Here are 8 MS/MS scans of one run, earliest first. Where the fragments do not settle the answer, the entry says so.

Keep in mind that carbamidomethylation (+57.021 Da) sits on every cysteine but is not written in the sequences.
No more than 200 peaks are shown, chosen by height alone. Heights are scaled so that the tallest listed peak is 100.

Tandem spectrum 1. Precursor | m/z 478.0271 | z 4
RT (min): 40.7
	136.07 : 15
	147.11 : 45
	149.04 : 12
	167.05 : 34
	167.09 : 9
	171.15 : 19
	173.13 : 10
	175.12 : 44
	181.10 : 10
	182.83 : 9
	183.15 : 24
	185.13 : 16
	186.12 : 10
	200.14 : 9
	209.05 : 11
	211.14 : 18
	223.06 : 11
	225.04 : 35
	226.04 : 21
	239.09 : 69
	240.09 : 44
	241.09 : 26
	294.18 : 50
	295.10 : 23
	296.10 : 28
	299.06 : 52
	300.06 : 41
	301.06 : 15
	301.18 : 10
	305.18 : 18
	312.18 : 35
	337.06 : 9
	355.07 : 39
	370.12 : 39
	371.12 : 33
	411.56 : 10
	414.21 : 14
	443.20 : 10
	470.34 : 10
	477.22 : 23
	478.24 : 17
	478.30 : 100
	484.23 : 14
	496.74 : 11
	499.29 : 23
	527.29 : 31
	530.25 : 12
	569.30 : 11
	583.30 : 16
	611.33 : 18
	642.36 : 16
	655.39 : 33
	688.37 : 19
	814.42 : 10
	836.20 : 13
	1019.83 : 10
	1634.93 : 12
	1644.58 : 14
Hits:
1. GREAIKPLLKDPDMVVK [90%]
Molecular formula: C85H149N23O24S | Error: -3.8 ppm | Observed mass: 1908.079 Da | Residues whose order the peaks leave open: G1-A4, P7-D11, P12-M14
Peak assignments:
147.11: y_1
173.13: y_3 2+
414.21: b_4
499.29: y_13 3+
527.29: b_5
655.39: b_6
688.37: y_6

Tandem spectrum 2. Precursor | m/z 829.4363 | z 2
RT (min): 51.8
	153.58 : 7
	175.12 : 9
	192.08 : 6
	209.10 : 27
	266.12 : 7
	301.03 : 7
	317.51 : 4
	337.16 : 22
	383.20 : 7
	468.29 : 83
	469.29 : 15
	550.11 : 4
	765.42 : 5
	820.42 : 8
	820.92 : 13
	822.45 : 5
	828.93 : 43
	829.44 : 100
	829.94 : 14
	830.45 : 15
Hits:
1. AHQVTWLPAADPPVR [90%]
Molecular formula: C76H116N22O20 | Error: -9.4 ppm | Observed mass: 1656.858 Da | Residues whose order the peaks leave open: A1-H2, V4-L7, P8-D11, P12-V14
Peak assignments:
175.12: y_1
209.10: b_2
266.12: internal HQ
337.16: b_3
468.29: y_4
469.29: y_4 iso1
820.92: prec-NH3 2+
822.45: y_8
829.44: prec 2+
829.94: prec 2+ iso1
830.45: prec 2+ iso2

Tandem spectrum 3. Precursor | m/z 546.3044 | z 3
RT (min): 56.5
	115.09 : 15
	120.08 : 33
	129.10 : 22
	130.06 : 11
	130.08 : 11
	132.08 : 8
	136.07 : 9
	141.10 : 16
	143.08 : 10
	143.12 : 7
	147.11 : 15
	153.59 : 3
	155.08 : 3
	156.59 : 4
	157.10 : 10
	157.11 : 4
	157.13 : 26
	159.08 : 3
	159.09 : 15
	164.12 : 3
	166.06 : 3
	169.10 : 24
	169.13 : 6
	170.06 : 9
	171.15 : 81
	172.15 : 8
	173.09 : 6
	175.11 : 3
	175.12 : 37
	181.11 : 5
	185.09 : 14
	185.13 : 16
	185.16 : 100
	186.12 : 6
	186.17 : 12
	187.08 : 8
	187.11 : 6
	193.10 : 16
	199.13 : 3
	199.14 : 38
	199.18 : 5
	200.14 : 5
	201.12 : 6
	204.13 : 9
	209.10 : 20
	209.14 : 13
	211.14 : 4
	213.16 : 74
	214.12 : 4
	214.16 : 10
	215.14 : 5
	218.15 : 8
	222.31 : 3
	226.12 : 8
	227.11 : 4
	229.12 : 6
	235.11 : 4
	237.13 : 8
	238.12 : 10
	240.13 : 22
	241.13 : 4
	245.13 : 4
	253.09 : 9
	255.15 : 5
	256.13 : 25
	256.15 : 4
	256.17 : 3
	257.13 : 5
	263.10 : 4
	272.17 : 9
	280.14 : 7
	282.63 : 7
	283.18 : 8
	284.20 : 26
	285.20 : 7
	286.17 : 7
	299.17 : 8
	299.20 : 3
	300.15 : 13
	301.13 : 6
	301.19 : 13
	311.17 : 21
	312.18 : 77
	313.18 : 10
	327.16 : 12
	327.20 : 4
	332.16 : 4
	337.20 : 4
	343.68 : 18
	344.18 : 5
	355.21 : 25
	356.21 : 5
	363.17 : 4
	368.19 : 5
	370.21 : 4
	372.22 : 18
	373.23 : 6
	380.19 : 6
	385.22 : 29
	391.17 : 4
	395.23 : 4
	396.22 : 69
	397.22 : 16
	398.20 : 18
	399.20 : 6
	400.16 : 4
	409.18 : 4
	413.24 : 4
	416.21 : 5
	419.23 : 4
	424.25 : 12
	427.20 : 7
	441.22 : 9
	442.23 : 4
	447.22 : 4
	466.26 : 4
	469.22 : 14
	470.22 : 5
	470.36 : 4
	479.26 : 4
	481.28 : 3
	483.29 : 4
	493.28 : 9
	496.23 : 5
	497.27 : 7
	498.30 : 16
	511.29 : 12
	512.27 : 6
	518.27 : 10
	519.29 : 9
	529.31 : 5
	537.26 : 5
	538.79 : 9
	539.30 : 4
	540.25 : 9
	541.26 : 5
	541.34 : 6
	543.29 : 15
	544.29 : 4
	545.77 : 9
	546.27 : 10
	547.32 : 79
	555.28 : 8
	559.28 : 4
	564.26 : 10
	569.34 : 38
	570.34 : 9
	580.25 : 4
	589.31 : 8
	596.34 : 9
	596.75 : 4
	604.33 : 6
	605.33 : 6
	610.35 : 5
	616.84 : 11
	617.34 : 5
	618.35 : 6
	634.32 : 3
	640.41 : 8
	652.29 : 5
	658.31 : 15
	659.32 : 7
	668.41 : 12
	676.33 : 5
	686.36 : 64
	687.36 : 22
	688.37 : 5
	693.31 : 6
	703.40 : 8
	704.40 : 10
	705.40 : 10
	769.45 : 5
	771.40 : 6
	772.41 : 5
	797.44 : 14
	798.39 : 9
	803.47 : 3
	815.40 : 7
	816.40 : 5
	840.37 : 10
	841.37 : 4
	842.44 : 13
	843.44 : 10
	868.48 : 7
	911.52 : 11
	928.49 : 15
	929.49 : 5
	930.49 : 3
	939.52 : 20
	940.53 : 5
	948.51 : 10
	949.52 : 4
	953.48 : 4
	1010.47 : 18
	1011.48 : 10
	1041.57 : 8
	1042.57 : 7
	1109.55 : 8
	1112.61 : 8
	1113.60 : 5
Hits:
1. VVSPAAALLEPAYHAK [99%]
Molecular formula: C76H121N19O21 | Error: -4.3 ppm | Observed mass: 1635.891 Da | Residues whose order the peaks leave open: P4-A6
Peak assignments:
129.10: y_1-H2O
130.08: y_1-NH3
136.07: imm(Y)
147.11: y_1
171.15: a_2
172.15: a_2 iso1
199.14: b_2
201.12: y_2-NH3
214.12: internal AAA
218.15: y_2
238.12: internal SPA-H2O
240.13: internal PAA
241.13: internal PAA iso1
256.13: internal SPA
256.17: internal AAL
257.13: internal SPA iso1
286.17: b_3
311.17: internal PAAA
327.16: internal SPAA
327.20: internal AAAL
332.16: internal PAY
337.20: y_3-H2O
343.68: y_6 2+
344.18: y_6 2+ iso1
355.21: y_3
356.21: y_3 iso1
424.25: internal PAAAL
469.22: internal PAYH
470.22: internal PAYH iso1
518.27: y_4
540.25: internal PAYHA
541.26: internal PAYHA iso1
589.31: y_5
596.34: b_7
686.36: y_6
687.36: y_6 iso1
688.37: y_6 iso2
815.40: y_7
816.40: y_7 iso1
928.49: y_8
929.49: y_8 iso1
930.49: y_8 iso2
1041.57: y_9
1042.57: y_9 iso1
1112.61: y_10

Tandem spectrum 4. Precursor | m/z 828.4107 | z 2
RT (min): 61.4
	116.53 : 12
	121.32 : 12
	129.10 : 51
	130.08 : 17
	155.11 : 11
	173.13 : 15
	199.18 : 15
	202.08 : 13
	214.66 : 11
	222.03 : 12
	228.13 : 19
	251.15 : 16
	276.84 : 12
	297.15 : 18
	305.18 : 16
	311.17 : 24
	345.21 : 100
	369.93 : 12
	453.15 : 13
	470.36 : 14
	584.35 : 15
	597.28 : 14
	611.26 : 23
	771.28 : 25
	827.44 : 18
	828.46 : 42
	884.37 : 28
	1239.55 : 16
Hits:
1. AGVSICIDNMHIPTK [60%]
Observed mass: 1654.807 Da
Peak assignments:
129.10: y_1-H2O
130.08: y_1-NH3
228.13: b_3
297.15: b_4-H2O
345.21: y_3

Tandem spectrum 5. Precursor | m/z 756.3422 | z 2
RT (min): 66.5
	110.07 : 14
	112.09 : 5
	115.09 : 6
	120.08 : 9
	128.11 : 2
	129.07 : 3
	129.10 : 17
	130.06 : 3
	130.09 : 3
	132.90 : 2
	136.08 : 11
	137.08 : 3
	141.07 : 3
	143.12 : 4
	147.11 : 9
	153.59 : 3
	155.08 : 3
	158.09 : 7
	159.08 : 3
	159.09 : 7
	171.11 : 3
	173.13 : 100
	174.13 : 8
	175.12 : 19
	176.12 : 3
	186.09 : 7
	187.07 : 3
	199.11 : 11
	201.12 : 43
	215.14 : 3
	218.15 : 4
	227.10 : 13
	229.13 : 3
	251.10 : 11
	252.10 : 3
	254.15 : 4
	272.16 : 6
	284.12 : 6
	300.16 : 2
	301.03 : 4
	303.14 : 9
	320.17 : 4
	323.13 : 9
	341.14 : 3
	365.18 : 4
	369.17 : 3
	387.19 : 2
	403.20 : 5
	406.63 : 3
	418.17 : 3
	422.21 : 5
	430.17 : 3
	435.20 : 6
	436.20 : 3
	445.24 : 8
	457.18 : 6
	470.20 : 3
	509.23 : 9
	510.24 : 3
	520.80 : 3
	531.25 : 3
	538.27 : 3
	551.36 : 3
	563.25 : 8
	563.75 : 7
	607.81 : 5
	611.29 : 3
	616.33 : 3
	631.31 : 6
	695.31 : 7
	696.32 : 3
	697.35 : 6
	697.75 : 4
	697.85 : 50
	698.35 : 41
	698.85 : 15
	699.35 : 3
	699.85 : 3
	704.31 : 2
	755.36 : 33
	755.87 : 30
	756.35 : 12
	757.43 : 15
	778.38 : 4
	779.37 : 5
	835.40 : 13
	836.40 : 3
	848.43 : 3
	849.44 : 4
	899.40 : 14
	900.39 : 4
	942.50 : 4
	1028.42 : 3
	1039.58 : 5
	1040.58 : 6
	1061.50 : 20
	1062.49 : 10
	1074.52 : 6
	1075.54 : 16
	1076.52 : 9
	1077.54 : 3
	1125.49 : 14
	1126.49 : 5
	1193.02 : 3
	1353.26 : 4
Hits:
1. SIADPEGFWSGM[Oxidation]AK [99%]
Molecular formula: C67H98N16O22S | Error: -4.2 ppm | Observed mass: 1510.670 Da | Residues whose order the peaks leave open: S1-I2, P5-E6, G7-F8
Peak assignments:
120.08: imm(F)
129.10: y_1-H2O
130.09: y_1-NH3
147.11: y_1
159.09: imm(W)
173.13: a_2
174.13: a_2 iso1
201.12: b_2
218.15: y_2
254.15: b_3-H2O
272.16: b_3
284.12: internal ADP
365.18: y_3
387.19: b_4
422.21: y_4
445.24: y_5-CH4SO
509.23: y_5
510.24: y_5 iso1
531.25: y_10-CH4SO 2+
563.25: y_10 2+
563.75: y_10 2+ iso1
631.31: y_6-CH4SO
695.31: y_6
704.31: y_13-NH3 2+
835.40: y_8-CH4SO
836.40: y_8-CH4SO iso1
899.40: y_8
1061.50: y_10-CH4SO
1125.49: y_10
1126.49: y_10 iso1

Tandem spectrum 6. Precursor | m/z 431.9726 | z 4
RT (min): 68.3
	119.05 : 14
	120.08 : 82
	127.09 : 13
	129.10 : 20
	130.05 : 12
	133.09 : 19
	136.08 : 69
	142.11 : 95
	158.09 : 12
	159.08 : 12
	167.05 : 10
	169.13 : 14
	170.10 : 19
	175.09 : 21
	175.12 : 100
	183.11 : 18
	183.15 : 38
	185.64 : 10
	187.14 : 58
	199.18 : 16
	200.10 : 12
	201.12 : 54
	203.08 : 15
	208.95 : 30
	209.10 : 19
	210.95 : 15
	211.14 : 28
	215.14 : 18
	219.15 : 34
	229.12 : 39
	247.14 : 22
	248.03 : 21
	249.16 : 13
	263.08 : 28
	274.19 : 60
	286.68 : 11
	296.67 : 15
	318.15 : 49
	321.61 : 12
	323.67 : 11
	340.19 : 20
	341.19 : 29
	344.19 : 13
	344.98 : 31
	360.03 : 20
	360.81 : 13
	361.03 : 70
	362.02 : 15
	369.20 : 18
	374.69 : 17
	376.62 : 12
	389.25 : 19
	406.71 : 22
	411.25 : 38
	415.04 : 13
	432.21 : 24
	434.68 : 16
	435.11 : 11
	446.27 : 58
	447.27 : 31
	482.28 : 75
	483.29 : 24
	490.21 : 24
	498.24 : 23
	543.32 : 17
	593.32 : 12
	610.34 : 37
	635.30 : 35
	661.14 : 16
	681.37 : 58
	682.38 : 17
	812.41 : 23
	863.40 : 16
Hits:
1. VFPLEYLDIHEGHR [99%]
Molecular formula: C80H117N21O22 | Error: -4.0 ppm | Observed mass: 1723.861 Da | Residues whose order the peaks leave open: V1-F2, L4-L7, G12-H13
Peak assignments:
120.08: imm(F)
136.08: imm(Y)
158.09: y_1-NH3
175.12: y_1
219.15: a_2
247.14: b_2
318.15: y_5 2+
340.19: internal PLE
344.19: b_3
369.20: y_3
374.69: y_6 2+
498.24: y_4
635.30: y_5
863.40: y_7

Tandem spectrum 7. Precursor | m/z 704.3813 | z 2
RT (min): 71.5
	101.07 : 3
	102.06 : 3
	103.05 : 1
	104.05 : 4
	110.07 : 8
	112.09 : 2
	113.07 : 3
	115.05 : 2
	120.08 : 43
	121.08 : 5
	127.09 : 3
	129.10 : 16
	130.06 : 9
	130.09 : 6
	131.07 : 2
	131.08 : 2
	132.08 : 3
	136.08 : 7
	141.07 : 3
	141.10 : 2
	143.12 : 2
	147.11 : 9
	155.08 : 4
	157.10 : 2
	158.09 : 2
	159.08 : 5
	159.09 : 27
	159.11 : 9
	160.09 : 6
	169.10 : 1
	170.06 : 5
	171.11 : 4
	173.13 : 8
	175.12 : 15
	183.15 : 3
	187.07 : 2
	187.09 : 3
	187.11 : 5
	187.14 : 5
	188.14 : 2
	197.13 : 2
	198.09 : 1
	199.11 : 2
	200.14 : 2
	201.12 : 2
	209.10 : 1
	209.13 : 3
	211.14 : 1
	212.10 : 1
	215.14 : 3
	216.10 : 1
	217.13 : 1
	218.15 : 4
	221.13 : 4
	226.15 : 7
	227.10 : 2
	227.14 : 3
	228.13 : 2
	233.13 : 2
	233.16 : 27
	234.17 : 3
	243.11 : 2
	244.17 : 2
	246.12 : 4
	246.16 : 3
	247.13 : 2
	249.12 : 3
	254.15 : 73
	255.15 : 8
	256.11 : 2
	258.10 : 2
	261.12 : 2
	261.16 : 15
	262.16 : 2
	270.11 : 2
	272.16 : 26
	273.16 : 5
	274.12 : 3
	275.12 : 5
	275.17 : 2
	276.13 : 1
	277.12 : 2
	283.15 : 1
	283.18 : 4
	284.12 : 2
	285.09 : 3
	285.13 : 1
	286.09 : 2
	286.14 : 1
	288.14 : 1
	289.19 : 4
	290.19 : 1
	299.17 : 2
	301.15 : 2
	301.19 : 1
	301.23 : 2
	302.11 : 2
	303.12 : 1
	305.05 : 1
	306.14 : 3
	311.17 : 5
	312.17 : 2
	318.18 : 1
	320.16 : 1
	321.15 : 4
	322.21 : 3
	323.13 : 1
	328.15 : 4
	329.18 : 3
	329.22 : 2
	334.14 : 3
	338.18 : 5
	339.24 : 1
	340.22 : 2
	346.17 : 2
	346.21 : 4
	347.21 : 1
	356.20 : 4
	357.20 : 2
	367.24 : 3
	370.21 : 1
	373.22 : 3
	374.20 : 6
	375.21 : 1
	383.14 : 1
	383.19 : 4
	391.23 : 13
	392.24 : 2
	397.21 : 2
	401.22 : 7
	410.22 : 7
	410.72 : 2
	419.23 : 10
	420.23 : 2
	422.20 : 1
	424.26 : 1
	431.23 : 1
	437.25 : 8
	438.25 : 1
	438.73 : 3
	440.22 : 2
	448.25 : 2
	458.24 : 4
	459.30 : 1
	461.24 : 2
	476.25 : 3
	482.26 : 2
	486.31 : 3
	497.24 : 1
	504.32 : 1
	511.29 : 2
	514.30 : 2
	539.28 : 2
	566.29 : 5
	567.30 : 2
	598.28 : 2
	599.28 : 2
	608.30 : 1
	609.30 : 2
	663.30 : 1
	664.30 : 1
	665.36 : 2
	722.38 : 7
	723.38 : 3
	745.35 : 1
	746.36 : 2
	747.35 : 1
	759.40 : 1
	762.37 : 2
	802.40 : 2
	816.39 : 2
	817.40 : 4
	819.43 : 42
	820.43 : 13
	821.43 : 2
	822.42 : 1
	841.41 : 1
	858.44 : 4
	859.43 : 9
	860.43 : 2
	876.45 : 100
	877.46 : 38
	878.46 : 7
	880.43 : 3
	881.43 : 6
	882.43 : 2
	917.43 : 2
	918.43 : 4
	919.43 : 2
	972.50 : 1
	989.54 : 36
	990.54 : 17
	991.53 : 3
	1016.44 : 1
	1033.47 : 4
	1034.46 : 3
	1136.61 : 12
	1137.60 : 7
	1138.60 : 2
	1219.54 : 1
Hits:
1. GTLFIGPGVEVYR [99%]
Molecular formula: C66H102N16O18 | Error: -5.5 ppm | Observed mass: 1406.748 Da | Residues whose order the peaks leave open: G1-T2
Peak assignments:
102.06: imm(E)
112.09: imm(R-NH3)
120.08: imm(F)
121.08: imm(F) iso1
127.09: internal GP-CO
129.10: internal GV-CO
131.08: a_2
136.08: imm(Y)
141.07: b_2-H2O
143.12: internal IG-CO
155.08: internal GP
157.10: internal GV
158.09: y_1-NH3
159.08: b_2
171.11: internal IG
175.12: y_1
187.14: internal TL-CO
197.13: internal TL-H2O
212.10: internal GPG
215.14: internal TL
233.16: internal LF-CO
234.17: internal LF-CO iso1
244.17: a_3
254.15: b_3-H2O
255.15: b_3-H2O iso1
261.16: internal LF
262.16: internal LF iso1
272.16: b_3
273.16: b_3 iso1
286.14: internal GVE
311.17: internal GPGV
312.17: internal GPGV iso1
318.18: internal FIG
321.15: y_2-NH3
338.18: y_2
383.19: internal PGVE
391.23: a_4
392.24: a_4 iso1
401.22: b_4-H2O
410.22: y_7 2+
410.72: y_7 2+ iso1
419.23: b_4
420.23: b_4 iso1
437.25: y_3
438.25: y_3 iso1
438.73: y_8 2+
482.26: internal PGVEV
514.30: b_5-H2O
566.29: y_4
567.30: y_4 iso1
665.36: y_5
722.38: y_6
723.38: y_6 iso1
802.40: y_7-NH3
819.43: y_7
820.43: y_7 iso1
821.43: y_7 iso2
858.44: y_8-H2O
859.43: y_8-NH3
860.43: y_8-NH3 iso1
876.45: y_8
877.46: y_8 iso1
878.46: y_8 iso2
972.50: y_9-NH3
989.54: y_9
990.54: y_9 iso1
991.53: y_9 iso2
1136.61: y_10
1137.60: y_10 iso1
1138.60: y_10 iso2

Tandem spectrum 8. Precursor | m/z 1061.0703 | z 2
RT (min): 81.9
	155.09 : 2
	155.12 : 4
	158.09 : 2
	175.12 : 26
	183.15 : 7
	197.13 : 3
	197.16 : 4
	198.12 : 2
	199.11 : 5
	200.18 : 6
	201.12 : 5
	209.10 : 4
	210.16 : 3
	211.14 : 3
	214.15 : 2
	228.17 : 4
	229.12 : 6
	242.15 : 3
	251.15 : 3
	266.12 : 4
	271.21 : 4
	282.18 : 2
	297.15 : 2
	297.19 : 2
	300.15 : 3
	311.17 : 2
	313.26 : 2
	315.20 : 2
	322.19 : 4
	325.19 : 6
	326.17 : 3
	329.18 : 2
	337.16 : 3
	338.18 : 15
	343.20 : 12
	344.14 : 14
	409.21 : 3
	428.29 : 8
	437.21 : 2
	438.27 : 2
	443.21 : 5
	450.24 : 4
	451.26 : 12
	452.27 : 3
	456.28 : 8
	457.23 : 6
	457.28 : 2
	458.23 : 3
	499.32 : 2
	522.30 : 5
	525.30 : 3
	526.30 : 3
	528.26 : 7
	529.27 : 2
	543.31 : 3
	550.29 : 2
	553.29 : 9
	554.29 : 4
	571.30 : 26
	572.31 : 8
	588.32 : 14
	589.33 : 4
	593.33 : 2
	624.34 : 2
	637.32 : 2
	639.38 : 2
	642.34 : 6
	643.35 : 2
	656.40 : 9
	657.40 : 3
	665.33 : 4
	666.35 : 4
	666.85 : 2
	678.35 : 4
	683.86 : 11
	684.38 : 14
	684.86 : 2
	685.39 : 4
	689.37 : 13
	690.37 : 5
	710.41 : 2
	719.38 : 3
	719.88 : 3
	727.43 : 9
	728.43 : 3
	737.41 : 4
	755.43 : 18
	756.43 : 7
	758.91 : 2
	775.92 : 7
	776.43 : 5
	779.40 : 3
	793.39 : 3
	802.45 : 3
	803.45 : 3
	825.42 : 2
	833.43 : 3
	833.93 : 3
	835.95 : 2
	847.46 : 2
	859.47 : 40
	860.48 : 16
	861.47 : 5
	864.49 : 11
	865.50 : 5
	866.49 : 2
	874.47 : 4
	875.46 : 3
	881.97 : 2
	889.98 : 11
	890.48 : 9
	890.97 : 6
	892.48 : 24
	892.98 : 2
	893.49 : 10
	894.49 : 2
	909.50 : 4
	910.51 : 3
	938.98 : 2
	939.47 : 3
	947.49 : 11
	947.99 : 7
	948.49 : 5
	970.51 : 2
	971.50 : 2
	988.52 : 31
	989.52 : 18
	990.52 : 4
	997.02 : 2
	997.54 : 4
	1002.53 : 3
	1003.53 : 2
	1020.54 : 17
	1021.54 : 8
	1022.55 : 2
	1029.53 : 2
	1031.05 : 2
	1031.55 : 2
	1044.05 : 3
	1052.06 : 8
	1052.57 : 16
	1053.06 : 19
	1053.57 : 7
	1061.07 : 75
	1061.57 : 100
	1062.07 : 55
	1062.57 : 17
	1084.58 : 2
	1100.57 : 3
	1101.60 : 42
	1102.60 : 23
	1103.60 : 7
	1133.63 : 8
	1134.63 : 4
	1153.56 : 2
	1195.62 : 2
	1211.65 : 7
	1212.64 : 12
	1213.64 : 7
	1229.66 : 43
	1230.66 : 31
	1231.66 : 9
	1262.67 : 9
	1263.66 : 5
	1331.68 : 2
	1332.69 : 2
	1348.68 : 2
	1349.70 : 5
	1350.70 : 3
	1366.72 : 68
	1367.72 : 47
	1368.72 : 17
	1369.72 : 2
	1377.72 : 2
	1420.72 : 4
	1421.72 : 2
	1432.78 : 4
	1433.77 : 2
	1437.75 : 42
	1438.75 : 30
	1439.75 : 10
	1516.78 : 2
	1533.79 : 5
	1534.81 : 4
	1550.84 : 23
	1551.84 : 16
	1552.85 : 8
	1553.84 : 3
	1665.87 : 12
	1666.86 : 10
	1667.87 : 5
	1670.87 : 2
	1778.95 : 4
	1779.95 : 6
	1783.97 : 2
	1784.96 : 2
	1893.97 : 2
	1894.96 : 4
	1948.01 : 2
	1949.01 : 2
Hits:
1. KVDLDLAHQIEGLTHLYR [99%]
Molecular formula: C95H153N27O28 | Error: -5.6 ppm | Observed mass: 2120.126 Da | Residues whose order the peaks leave open: none
Peak assignments:
158.09: y_1-NH3
175.12: y_1
200.18: a_2
201.12: internal DL-CO
209.10: internal AH
210.16: b_2-H2O
211.14: b_2-NH3
214.15: internal QI-CO
228.17: b_2
229.12: internal DL
242.15: internal QI
251.15: internal HL
266.12: internal HQ
300.15: internal DLA
315.20: a_3
322.19: internal LAH
325.19: b_3-H2O
326.17: b_3-NH3
337.16: internal AHQ
338.18: y_2
343.20: b_3
344.14: internal DLD
428.29: a_4
437.21: internal DLAH
438.27: b_4-H2O
443.21: internal VDLD
450.24: internal LAHQ
451.26: y_3
452.27: y_3 iso1
456.28: b_4
457.23: internal DLDL
457.28: b_4 iso1
458.23: internal DLDL iso1
543.31: a_5
553.29: b_5-H2O
571.30: b_5
572.31: b_5 iso1
588.32: y_4
589.33: y_4 iso1
683.86: y_11 2+
689.37: y_5
690.37: y_5 iso1
719.38: y_12 2+
719.88: y_12 2+ iso1
727.43: a_7
728.43: a_7 iso1
737.41: b_7-H2O
755.43: b_7
756.43: b_7 iso1
758.91: b_14-NH3 2+
775.92: y_13 2+
776.43: y_13 2+ iso1
802.45: y_6
803.45: y_6 iso1
833.43: y_14 2+
833.93: y_14 2+ iso1
835.95: b_15 2+
859.47: y_7
860.48: y_7 iso1
861.47: y_7 iso2
864.49: a_8
865.50: a_8 iso1
866.49: a_8 iso2
874.47: b_8-H2O
875.46: b_8-NH3
889.98: y_15 2+
890.48: y_15 2+ iso1
890.97: y_15 2+ iso2
892.48: b_8
893.49: b_8 iso1
894.49: b_8 iso2
938.98: y_16-NH3 2+
939.47: y_16-NH3 2+ iso1
947.49: y_16 2+
947.99: y_16 2+ iso1
948.49: y_16 2+ iso2
970.51: y_8-H2O
988.52: y_8
989.52: y_8 iso1
990.52: y_8 iso2
997.02: y_17 2+
1002.53: b_9-H2O
1003.53: b_9-H2O iso1
1020.54: b_9
1021.54: b_9 iso1
1022.55: b_9 iso2
1052.06: prec-H2O 2+
1052.57: prec-NH3 2+
1053.06: prec-NH3 2+ iso1
1053.57: prec-NH3 2+ iso2
1061.07: prec 2+
1061.57: prec 2+ iso1
1062.07: prec 2+ iso2
1062.57: prec 2+ iso3
1084.58: y_9-NH3
1101.60: y_9
1102.60: y_9 iso1
1103.60: y_9 iso2
1133.63: b_10
1134.63: b_10 iso1
1211.65: y_10-H2O
1212.64: y_10-NH3
1213.64: y_10-NH3 iso1
1229.66: y_10
1230.66: y_10 iso1
1231.66: y_10 iso2
1262.67: b_11
1366.72: y_11
1367.72: y_11 iso1
1368.72: y_11 iso2
1369.72: y_11 iso3
1420.72: y_12-NH3
1421.72: y_12-NH3 iso1
1432.78: b_13
1437.75: y_12
1438.75: y_12 iso1
1439.75: y_12 iso2
1516.78: b_14-NH3
1550.84: y_13
1551.84: y_13 iso1
1552.85: y_13 iso2
1553.84: y_13 iso3
1665.87: y_14
1670.87: b_15
1778.95: y_15
1779.95: y_15 iso1
1783.97: b_16
1784.96: b_16 iso1
1893.97: y_16
1894.96: y_16 iso1

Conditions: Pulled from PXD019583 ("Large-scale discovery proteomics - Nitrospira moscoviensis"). Sample origin: Nitrospira moscoviensis. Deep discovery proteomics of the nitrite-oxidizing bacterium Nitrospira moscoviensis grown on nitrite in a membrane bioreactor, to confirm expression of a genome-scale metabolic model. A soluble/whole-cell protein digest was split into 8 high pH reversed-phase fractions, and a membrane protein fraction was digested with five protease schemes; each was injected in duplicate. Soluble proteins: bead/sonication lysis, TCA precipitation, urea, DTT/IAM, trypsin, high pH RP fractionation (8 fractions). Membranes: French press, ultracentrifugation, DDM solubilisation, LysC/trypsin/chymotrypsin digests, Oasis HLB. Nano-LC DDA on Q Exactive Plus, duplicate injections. Peptides were generated by digestion with trypsin.